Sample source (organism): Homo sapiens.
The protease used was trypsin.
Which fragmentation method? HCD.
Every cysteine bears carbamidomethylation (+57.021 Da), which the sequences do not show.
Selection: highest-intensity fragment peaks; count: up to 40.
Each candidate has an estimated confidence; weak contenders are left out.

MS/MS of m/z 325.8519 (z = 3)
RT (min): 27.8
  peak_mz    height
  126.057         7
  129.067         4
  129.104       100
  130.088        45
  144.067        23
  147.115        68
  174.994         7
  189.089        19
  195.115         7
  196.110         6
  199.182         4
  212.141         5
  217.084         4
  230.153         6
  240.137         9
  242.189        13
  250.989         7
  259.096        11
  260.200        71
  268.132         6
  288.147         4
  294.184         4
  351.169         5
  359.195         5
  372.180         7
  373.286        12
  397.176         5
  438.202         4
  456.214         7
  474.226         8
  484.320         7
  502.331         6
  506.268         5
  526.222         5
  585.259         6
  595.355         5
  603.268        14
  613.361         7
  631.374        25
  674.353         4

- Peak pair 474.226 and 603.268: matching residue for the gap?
  A gap of 129.042 fits glutamate (E), residue mass 129.043.

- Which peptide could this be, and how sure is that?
  #1 DTKEEILK (0.99)

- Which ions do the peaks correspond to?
  147.115 (y1 +K) | 260.200 (y2 +L) | 373.286 (y3 +I) | 502.331 (y4 +E) | 631.374 (y5 +E) | 217.084 (b2 +DT) | 474.226 (b4 +KE) | 603.268 (b5 +E) | 129.104 (y1-H2O) | 130.088 (y1-NH3) | 242.189 (y2-H2O) | 484.320 (y4-H2O) | 613.361 (y5-H2O) | 456.214 (b4-H2O) | 585.259 (b5-H2O) | 189.089 (a2) | 212.141 (int(TK-H2O)) | 230.153 (int(TK)) | 259.096 (int(EE)) | 359.195 (int(TKE)) | 372.180 (int(EEI))

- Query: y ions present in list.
  y1, y2, y3, y4 and y5.

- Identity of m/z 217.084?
  Identity of m/z 217.084: b2 - the first 2 residues (DT), charge 1+.